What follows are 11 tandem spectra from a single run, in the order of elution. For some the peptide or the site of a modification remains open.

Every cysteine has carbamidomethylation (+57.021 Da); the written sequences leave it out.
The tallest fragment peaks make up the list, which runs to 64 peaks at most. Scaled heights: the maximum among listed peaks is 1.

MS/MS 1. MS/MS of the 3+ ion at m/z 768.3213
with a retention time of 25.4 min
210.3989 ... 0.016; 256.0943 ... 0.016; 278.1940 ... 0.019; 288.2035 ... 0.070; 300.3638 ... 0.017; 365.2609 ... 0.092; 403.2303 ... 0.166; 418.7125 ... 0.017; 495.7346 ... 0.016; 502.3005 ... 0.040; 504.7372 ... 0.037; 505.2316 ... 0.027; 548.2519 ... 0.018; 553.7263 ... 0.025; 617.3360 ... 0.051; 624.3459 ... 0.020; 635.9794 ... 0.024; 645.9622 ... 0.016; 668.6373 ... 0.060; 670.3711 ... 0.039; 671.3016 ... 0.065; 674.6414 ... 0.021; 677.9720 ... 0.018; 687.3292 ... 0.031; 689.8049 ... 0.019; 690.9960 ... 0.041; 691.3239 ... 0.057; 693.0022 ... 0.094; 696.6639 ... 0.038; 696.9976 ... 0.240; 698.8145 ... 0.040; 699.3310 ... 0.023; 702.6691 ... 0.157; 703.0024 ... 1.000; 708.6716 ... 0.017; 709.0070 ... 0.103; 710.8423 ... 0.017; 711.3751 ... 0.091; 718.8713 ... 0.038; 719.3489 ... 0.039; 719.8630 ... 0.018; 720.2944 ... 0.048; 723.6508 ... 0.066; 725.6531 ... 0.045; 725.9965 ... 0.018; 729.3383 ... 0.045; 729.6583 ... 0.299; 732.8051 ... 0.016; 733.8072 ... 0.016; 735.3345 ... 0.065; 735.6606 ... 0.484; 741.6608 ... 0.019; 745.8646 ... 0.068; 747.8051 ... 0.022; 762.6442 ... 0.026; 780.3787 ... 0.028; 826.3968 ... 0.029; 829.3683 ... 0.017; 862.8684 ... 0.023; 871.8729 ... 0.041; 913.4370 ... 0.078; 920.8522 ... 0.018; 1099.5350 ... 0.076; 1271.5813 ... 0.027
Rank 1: NSS(+79.97)R(+6.02)DS(+79.97)GR(+6.02)GDSVSDSGSDALR(+6.02)
Confidence: possible, 45%
Not ruled out: NS(+79.97)SR(+6.02)DS(+79.97)GR(+6.02)GDSVSDSGSDALR(+6.02) (possible, 45%)
Same sequence; the site is what is uncertain.
Identified fragments, assuming the first: 365.2609 = y3 | 548.2519 = b5-H3PO4 | 553.7263 = b10-H3PO4²⁺ | 624.3459 = y6 | 711.3751 = y7 | 735.6606 = parent-H3PO4³⁺ | 745.8646 = y15²⁺ | 747.8051 = b14-H3PO4²⁺ | 762.6442 = parent-NH3³⁺ | 780.3787 = y16-H3PO4²⁺ | 826.3968 = y8 | 829.3683 = y16²⁺ | 913.4370 = y9 | 920.8522 = b18-H3PO4²⁺ | 1099.5350 = y11 | 1271.5813 = y13

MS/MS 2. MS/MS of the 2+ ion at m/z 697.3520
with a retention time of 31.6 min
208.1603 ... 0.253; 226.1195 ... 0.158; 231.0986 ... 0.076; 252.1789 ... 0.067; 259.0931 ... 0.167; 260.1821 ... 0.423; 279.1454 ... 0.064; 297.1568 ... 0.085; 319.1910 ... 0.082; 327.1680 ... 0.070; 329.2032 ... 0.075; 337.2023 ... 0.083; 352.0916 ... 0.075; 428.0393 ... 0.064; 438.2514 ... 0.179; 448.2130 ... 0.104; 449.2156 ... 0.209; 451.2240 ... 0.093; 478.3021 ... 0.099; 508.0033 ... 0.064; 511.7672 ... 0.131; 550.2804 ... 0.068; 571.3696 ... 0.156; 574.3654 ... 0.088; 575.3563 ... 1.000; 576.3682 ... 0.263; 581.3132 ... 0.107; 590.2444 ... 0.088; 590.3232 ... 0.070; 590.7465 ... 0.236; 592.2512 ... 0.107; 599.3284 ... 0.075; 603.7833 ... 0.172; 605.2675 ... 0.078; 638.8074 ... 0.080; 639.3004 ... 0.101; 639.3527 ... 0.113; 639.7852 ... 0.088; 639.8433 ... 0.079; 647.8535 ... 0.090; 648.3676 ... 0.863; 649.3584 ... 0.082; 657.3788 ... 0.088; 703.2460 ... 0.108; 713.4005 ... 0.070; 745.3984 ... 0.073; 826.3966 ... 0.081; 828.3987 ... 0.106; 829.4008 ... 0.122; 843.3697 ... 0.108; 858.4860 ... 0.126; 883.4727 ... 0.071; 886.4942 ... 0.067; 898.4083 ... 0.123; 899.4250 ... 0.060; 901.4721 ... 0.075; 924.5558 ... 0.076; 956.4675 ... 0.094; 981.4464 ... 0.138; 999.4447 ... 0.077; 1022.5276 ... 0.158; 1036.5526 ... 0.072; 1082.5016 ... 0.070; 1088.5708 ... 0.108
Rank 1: R(+6.02)PS(+79.97)SSEIITEGK(+4.03)
Confidence: possible, 50%
Not ruled out: R(+6.02)PSSS(+79.97)EIITEGK(+4.03) (unlikely, 30%); R(+6.02)PSS(+79.97)SEIITEGK(+4.03) (unlikely, 20%)
Same sequence; the site is what is uncertain.
Identified fragments, assuming the first: 208.1603 = y2 | 260.1821 = b2 | 319.1910 = y3-H2O | 329.2032 = b3-H3PO4 | 337.2023 = y3 | 352.0916 = int. PS(+79.97)S | 438.2514 = y4 | 648.3676 = parent-H3PO4²⁺ | 745.3984 = b7-H3PO4 | 843.3697 = b7 | 858.4860 = b8-H3PO4 | 956.4675 = b8 | 1036.5526 = y10-H3PO4 | 1088.5708 = b10-H3PO4

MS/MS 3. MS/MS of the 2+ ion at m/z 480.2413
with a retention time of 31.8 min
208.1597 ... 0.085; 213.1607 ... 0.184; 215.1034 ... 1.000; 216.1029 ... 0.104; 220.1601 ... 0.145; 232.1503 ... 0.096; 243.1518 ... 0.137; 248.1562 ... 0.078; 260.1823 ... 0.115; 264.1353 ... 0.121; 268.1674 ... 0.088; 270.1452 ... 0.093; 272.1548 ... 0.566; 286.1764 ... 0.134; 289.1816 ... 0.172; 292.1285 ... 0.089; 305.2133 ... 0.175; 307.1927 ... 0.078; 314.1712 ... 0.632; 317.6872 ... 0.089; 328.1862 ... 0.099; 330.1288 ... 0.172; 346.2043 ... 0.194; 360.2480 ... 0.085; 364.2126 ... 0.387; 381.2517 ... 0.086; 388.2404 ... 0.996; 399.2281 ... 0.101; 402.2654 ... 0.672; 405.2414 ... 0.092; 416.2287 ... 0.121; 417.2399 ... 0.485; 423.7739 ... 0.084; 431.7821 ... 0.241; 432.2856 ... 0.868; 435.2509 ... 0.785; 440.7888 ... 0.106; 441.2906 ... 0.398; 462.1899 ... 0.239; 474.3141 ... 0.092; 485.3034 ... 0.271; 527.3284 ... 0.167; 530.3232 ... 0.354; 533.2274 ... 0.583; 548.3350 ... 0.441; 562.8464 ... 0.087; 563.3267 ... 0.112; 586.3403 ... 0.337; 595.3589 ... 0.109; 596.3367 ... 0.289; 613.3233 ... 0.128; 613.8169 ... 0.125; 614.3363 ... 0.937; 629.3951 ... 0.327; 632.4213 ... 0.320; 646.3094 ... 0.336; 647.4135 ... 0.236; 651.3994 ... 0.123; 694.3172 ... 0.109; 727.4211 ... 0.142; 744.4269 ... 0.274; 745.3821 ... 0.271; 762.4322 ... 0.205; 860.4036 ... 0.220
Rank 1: VDVIAGSS(+79.97)K(+4.03)
Confidence: likely, 70%
Not ruled out: VDVIAGS(+79.97)SK(+4.03) (unlikely, 30%)
Same sequence; the site is what is uncertain.
Identified fragments, assuming the first: 215.1034 = b2 | 220.1601 = y2-H3PO4 | 286.1764 = a3 | 307.1927 = y3-H3PO4 | 314.1712 = b3 | 328.1862 = int. DVI | 364.2126 = y4-H3PO4 | 435.2509 = y5-H3PO4 | 462.1899 = y4 | 533.2274 = y5 | 548.3350 = y6-H3PO4 | 646.3094 = y6 | 647.4135 = y7-H3PO4 | 745.3821 = y7 | 762.4322 = y8-H3PO4 | 860.4036 = y8

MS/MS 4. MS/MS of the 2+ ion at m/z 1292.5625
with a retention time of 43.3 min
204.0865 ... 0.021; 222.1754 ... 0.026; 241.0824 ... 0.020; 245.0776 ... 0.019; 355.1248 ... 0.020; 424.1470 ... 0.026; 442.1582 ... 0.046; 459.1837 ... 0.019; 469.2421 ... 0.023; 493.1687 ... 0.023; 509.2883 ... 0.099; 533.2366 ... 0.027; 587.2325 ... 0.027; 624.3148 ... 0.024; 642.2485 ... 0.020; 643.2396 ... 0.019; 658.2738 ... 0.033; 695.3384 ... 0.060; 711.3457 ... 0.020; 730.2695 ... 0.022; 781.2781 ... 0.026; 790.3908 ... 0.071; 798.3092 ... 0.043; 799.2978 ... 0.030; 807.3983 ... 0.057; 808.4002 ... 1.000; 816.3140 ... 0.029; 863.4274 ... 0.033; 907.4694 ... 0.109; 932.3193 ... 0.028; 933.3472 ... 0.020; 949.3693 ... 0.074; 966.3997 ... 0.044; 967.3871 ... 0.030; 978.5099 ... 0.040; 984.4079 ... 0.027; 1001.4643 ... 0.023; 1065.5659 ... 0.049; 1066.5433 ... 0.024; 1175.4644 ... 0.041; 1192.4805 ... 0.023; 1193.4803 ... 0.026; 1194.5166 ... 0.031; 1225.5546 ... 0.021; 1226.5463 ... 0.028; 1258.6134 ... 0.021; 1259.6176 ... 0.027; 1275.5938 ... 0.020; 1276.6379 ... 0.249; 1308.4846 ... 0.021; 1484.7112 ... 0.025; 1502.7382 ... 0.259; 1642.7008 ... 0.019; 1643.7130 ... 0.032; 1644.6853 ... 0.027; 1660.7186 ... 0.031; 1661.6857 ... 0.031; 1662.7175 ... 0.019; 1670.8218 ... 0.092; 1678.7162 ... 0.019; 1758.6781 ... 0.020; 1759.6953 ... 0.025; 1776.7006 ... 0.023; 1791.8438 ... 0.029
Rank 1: QENSSNSS(+79.97)PAPEPNSAVPSDGTEAK(+4.03)
Confidence: probable, 85%
Not ruled out: none
Explained intensity: 70% | Backbone bonds with an ion: 11 of 24
Identified fragments: 222.1754 = y2 | 241.0824 = b2-NH3 | 355.1248 = b3-NH3 | 442.1582 = b4-NH3 | 459.1837 = b4 | 469.2421 = int. PNSAV | 509.2883 = y5 | 587.2325 = int. PSDGTE | 624.3148 = y6 | 642.2485 = b6-H2O | 643.2396 = b6-NH3 | 711.3457 = y7 | 730.2695 = b7-NH3 | 790.3908 = y8-H2O | 808.4002 = y8 | 816.3140 = b8-H3PO4 | 907.4694 = y9 | 978.5099 = y10 | 984.4079 = b10-H3PO4 | 1258.6134 = y13-H2O | 1259.6176 = y13-NH3 | 1276.6379 = y13 | 1308.4846 = b12 | 1484.7112 = y15-H2O | 1502.7382 = y15 | 1670.8218 = y17 | 1678.7162 = b17-H3PO4 | 1758.6781 = b17-H2O | 1759.6953 = b17-NH3 | 1776.7006 = b17

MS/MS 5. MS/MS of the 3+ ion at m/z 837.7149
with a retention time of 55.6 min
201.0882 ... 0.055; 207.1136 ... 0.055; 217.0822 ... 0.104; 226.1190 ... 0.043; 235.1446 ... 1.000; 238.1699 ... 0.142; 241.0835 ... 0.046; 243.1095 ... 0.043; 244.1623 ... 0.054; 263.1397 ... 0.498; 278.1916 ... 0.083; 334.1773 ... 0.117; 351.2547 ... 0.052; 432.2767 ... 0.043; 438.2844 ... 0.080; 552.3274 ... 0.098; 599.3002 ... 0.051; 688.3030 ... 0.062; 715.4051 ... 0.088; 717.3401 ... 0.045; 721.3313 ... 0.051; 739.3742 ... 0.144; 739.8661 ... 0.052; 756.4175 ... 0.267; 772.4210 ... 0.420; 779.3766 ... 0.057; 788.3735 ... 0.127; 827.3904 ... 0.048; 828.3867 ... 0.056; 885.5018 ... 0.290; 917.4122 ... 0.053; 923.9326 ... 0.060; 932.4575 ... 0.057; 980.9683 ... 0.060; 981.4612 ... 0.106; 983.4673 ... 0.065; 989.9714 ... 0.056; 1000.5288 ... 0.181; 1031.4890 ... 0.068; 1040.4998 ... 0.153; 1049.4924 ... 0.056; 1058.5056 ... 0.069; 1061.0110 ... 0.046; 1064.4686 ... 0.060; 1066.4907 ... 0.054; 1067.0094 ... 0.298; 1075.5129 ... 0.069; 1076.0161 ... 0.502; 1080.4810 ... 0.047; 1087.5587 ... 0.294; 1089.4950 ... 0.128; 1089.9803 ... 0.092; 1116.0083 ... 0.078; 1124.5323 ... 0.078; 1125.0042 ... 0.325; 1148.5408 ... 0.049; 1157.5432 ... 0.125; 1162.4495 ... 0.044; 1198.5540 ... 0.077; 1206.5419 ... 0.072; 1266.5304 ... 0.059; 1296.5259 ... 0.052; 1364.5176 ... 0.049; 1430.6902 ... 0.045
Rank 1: VYATDDR(+6.02)SS(+79.97)TGGQSDLGYNSLSK(+4.03)
Confidence: possible, 45%
Not ruled out: VYATDDR(+6.02)S(+79.97)STGGQSDLGYNSLSK(+4.03) (unlikely, 35%); VYATDDR(+6.02)SST(+79.97)GGQSDLGYNSLSK(+4.03) (unlikely, 20%)
Same sequence; the site is what is uncertain.
Identified fragments, assuming the first: 217.0822 = int. TD | 235.1446 = a2 | 238.1699 = y2 | 243.1095 = int. GGQ | 263.1397 = b2 | 334.1773 = b3 | 351.2547 = y3 | 438.2844 = y4 | 552.3274 = y5 | 599.3002 = y11-H2O²⁺ | 715.4051 = y6 | 772.4210 = y7 | 827.3904 = b7 | 885.5018 = y8 | 923.9326 = y17²⁺ | 932.4575 = y18-H3PO4²⁺ | 981.4612 = y18²⁺ | 983.4673 = b9-H3PO4 | 989.9714 = y19-H3PO4²⁺ | 1000.5288 = y9 | 1040.4998 = y20-H3PO4²⁺ | 1076.0161 = y21-H3PO4²⁺ | 1080.4810 = y20-H2O²⁺ | 1087.5587 = y10 | 1089.4950 = y20²⁺ | 1116.0083 = y21-H2O²⁺ | 1125.0042 = y21²⁺ | 1157.5432 = y22-H3PO4²⁺ | 1198.5540 = b12-H3PO4 | 1206.5419 = y22²⁺ | 1296.5259 = b12 | 1430.6902 = y14

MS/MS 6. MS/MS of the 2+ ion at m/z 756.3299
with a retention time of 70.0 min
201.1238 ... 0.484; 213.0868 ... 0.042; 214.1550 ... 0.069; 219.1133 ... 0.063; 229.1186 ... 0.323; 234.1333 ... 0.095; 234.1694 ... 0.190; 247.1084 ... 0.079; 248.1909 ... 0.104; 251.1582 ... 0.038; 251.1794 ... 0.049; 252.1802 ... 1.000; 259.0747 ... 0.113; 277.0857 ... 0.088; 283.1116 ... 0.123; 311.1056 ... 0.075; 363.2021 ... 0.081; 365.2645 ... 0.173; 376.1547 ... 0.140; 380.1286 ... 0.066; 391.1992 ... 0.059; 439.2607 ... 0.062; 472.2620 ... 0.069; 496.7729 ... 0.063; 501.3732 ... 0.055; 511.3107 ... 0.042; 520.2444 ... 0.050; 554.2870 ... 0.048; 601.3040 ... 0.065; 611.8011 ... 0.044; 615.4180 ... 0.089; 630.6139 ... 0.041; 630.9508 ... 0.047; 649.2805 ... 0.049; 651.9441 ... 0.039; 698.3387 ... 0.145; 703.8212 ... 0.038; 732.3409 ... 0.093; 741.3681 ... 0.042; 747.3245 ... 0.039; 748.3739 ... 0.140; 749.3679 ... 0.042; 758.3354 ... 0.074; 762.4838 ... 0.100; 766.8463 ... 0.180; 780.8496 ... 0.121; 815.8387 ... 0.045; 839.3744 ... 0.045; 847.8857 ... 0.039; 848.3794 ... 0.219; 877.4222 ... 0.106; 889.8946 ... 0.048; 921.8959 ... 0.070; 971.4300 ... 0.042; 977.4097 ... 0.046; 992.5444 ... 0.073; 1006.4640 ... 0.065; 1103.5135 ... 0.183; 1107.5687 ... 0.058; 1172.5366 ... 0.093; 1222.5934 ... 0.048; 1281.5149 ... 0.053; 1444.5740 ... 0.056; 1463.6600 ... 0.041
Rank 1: QIS(+79.97)PEEFEYQR(+6.02)
Confidence: probable, 90%
Not ruled out: none
Explained intensity: 13% | Backbone bonds with an ion: 6 of 10 | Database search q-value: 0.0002
Identified fragments: 214.1550 = a2 | 472.2620 = y3 | 601.3040 = y4 | 747.3245 = parent-H2O²⁺ | 748.3739 = y5 | 877.4222 = y6 | 1006.4640 = y7 | 1103.5135 = y8 | 1172.5366 = y9-H3PO4

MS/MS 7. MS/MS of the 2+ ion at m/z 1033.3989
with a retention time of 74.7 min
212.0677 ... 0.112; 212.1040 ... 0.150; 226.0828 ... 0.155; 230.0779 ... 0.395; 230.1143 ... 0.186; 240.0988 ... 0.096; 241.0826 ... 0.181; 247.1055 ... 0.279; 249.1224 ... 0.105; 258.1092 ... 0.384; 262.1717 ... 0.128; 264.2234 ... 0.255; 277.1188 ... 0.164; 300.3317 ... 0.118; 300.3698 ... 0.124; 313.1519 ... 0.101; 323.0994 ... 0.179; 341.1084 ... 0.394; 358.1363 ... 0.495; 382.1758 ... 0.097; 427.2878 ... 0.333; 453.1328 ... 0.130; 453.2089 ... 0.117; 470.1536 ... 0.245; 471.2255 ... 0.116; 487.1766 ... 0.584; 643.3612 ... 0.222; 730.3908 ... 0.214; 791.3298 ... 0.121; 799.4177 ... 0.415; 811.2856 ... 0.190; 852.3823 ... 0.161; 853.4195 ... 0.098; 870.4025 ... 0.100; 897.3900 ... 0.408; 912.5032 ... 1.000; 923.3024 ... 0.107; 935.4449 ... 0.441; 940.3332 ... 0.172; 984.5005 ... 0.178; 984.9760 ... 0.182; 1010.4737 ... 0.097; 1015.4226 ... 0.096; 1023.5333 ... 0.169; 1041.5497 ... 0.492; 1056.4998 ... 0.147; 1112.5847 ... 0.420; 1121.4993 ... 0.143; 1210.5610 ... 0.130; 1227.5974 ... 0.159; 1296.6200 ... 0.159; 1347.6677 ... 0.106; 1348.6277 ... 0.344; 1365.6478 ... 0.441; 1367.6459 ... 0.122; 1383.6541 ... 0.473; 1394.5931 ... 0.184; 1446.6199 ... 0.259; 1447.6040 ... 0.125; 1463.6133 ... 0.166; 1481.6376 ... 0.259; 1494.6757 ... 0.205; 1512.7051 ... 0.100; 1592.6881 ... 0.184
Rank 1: DNQESS(+79.97)DAELS(+79.97)SSEYIK(+4.03)
Confidence: possible, 50%
Not ruled out: DNQES(+79.97)SDAELS(+79.97)SSEYIK(+4.03) (unlikely, 30%); DNQESS(+79.97)DAELSS(+79.97)SEYIK(+4.03) (unlikely, 10%); DNQES(+79.97)SDAELSS(+79.97)SEYIK(+4.03) (unlikely, 5%)
Same sequence; the site is what is uncertain.
Identified fragments, assuming the first: 212.0677 = b2-H2O | 230.0779 = b2 | 230.1143 = int. QE-CO | 240.0988 = int. QE-H2O | 258.1092 = int. QE | 264.2234 = y2 | 341.1084 = b3-NH3 | 358.1363 = b3 | 427.2878 = y3 | 470.1536 = b4-NH3 | 487.1766 = b4 | 643.3612 = y5 | 730.3908 = y6 | 799.4177 = y7-H3PO4 | 897.3900 = y7 | 912.5032 = y8-H3PO4 | 1010.4737 = y8 | 1041.5497 = y9-H3PO4 | 1112.5847 = y10-H3PO4 | 1121.4993 = y9-H2O | 1210.5610 = y10 | 1227.5974 = y11-H3PO4 | 1394.5931 = y12-H3PO4 | 1481.6376 = y13-H3PO4

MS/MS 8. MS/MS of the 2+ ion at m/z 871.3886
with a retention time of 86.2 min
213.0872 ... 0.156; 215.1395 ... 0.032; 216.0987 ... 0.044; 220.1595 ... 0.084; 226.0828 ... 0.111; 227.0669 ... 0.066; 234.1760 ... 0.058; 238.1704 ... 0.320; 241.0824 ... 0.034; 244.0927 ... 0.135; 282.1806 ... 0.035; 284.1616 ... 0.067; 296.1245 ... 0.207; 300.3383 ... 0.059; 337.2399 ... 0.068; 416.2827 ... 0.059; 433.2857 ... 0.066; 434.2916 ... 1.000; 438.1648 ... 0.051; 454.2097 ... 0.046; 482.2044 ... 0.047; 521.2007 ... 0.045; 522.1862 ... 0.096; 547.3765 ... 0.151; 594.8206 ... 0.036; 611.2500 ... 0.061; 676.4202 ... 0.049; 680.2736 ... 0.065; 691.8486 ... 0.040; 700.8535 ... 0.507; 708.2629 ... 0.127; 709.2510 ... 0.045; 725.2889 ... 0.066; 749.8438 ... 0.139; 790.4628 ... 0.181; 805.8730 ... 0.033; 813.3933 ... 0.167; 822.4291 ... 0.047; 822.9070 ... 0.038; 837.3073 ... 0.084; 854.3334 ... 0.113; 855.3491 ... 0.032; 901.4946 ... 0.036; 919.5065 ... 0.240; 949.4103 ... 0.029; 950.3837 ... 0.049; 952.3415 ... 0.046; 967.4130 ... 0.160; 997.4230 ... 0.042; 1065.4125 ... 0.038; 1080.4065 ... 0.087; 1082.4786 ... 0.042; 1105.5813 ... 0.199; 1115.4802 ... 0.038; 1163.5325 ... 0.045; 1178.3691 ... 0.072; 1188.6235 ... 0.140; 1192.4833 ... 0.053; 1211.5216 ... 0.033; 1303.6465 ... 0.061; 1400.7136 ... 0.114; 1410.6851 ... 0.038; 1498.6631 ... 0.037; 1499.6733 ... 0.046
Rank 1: QDPDT(+79.97)WENELPVSK(+4.03)
Confidence: confident, 99%
Not ruled out: none
Explained intensity: 65% | Backbone bonds with an ion: 9 of 13 | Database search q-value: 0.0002
Identified fragments: 213.0872 = int. DP | 216.0987 = a2 | 220.1595 = y2-H2O | 226.0828 = b2-H2O | 227.0669 = b2-NH3 | 238.1704 = y2 | 244.0927 = b2 | 284.1616 = int. PVS | 337.2399 = y3 | 416.2827 = y4-H2O | 434.2916 = y4 | 438.1648 = b4-H2O | 547.3765 = y5 | 594.8206 = y10-H3PO4²⁺ | 676.4202 = y6 | 700.8535 = y12-H3PO4²⁺ | 725.2889 = b6-H3PO4 | 749.8438 = y12²⁺ | 790.4628 = y7 | 854.3334 = b7-H3PO4 | 901.4946 = y8-H2O | 919.5065 = y8 | 1105.5813 = y9 | 1178.3691 = b9-NH3 | 1188.6235 = y10-H3PO4 | 1303.6465 = y11-H3PO4 | 1400.7136 = y12-H3PO4

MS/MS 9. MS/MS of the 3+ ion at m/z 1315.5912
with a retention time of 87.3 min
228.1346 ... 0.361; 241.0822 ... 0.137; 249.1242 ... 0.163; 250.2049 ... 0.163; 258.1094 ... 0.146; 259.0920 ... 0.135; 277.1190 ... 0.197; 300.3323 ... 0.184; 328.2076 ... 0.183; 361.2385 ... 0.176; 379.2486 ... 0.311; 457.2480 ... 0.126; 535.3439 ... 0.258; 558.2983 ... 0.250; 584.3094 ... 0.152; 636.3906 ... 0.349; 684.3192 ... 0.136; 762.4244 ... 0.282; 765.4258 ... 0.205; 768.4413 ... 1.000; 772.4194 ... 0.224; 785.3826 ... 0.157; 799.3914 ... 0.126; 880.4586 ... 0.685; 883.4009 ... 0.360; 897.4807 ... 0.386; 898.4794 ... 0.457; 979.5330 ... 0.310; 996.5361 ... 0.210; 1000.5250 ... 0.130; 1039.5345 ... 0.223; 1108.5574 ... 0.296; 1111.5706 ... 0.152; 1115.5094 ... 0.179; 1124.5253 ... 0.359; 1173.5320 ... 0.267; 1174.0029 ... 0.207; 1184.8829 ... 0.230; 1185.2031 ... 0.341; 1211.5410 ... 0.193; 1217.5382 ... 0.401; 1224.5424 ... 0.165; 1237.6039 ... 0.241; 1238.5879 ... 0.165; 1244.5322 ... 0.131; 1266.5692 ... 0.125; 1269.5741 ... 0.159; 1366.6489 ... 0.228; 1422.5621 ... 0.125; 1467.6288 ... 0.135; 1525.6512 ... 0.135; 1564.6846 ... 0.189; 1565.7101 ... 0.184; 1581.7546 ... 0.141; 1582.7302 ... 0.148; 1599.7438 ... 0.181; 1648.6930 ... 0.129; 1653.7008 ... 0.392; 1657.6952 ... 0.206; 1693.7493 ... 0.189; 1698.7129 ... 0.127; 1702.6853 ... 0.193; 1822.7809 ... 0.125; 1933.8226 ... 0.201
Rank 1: VQGEAVSNIQENTQTPT(+79.97)VQEESEEEEVDETGVEVK(+4.03)
Confidence: possible, 45%
Not ruled out: VQGEAVSNIQENTQTPTVQEES(+79.97)EEEEVDETGVEVK(+4.03) (possible, 40%); VQGEAVSNIQENTQT(+79.97)PTVQEESEEEEVDETGVEVK(+4.03) (unlikely, 5%)
Same sequence; the site is what is uncertain.
Identified fragments, assuming the first: 228.1346 = b2 | 250.2049 = y2 | 258.1094 = int. GEA | 361.2385 = y3-H2O | 379.2486 = y3 | 535.3439 = y5 | 584.3094 = b6 | 636.3906 = y6 | 765.4258 = y7 | 785.3826 = b8 | 880.4586 = y8 | 898.4794 = b9 | 979.5330 = y9 | 1108.5574 = y10 | 1124.5253 = y20-H3PO4²⁺ | 1237.6039 = y11 | 1366.6489 = y12 | 1565.7101 = y14-NH3 | 1581.7546 = b15-H2O | 1582.7302 = y14 | 1599.7438 = b15 | 1693.7493 = y15-H2O | 1822.7809 = y16-H2O

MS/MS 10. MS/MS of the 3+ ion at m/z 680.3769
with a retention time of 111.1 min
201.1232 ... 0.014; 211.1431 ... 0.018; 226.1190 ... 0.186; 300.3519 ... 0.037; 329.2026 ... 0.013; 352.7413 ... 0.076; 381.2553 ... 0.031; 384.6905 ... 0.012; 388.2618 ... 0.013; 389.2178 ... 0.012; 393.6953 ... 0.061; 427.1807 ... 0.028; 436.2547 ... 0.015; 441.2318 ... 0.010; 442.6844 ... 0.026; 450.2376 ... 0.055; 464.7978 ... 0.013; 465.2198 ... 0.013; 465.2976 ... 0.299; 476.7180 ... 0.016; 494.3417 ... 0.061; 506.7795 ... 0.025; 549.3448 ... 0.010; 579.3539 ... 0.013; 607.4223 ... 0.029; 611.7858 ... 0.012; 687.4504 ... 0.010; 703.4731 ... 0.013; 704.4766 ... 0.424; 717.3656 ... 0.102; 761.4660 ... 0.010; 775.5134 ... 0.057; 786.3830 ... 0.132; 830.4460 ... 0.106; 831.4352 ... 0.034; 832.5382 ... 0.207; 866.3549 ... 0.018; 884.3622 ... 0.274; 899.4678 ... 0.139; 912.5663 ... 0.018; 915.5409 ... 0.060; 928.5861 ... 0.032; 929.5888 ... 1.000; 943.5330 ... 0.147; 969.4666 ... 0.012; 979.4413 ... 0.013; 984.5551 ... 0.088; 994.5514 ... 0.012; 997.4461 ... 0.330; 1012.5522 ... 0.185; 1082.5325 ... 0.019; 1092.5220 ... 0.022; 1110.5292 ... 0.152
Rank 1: S(+79.97)PR(+6.02)PTGSDLLPGAPILSLR(+6.02)
Confidence: probable, 95%
Not ruled out: none
Explained intensity: 84% | Backbone bonds with an ion: 10 of 18 | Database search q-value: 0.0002
Identified fragments: 201.1232 = int. LS | 211.1431 = int. LP | 226.1190 = int. PGA | 329.2026 = b3-H3PO4 | 352.7413 = y6²⁺ | 381.2553 = y3 | 388.2618 = y7²⁺ | 393.6953 = b8-H3PO4²⁺ | 427.1807 = b3 | 436.2547 = int. PGAPI | 442.6844 = b8²⁺ | 450.2376 = b9-H3PO4²⁺ | 465.2976 = y9²⁺ | 494.3417 = y4 | 506.7795 = b10-H3PO4²⁺ | 607.4223 = y5 | 687.4504 = y6-NH3 | 704.4766 = y6 | 775.5134 = y7 | 786.3830 = b8-H3PO4 | 832.5382 = y8 | 866.3549 = b8-H2O | 884.3622 = b8 | 899.4678 = b9-H3PO4 | 912.5663 = y9-NH3 | 929.5888 = y9 | 979.4413 = b9-H2O | 997.4461 = b9 | 1012.5522 = b10-H3PO4 | 1082.5325 = a10 | 1092.5220 = b10-H2O | 1110.5292 = b10

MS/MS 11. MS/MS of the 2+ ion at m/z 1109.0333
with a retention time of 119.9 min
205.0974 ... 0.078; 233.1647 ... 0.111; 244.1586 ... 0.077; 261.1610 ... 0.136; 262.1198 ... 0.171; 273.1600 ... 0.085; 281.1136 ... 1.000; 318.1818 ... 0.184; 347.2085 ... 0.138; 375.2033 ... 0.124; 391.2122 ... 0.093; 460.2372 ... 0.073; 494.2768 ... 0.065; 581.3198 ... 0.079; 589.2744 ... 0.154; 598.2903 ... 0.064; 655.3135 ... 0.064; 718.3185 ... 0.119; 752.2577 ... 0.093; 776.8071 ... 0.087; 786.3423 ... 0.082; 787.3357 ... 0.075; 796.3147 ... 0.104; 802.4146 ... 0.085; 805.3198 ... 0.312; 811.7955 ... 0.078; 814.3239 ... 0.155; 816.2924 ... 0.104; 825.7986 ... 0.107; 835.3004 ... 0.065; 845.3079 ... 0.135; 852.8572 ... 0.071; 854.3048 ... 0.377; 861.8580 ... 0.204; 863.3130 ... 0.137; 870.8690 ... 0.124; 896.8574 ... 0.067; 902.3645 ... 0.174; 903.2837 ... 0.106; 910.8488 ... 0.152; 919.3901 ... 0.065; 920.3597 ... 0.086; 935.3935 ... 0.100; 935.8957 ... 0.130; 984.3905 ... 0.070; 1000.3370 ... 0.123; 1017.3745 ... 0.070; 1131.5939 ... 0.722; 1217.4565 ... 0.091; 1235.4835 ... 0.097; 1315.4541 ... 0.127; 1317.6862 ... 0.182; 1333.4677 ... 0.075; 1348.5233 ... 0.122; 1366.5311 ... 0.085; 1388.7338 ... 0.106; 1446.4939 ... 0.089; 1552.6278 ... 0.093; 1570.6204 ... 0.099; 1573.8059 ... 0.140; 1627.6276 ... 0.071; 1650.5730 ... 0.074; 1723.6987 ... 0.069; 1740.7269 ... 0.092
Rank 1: T(+79.97)YSLVGQAWPGPLADMAPTR(+6.02)
Confidence: possible, 55%
Not ruled out: TYS(+79.97)LVGQAWPGPLADMAPTR(+6.02) (unlikely, 20%)
Same sequence; the site is what is uncertain.
Identified fragments, assuming the first: 581.3198 = y5 | 802.4146 = b8-H3PO4 | 1131.5939 = y11 | 1317.6862 = y12 | 1388.7338 = y13 | 1573.8059 = y15

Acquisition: The sample was sourced from Homo sapiens. Conditions of this sample: strain: Jurkat (CD22BBz CAR clone) co-incubated with NALM6; material: cells; time: 15 min co-incubation; extract: phosphopeptides (TiO2 and Fe-NTA enrichment); fraction: high pH fraction 6. Digested with trypsin. Instrument used: Q Exactive HF-X. Fragmentation used: HCD.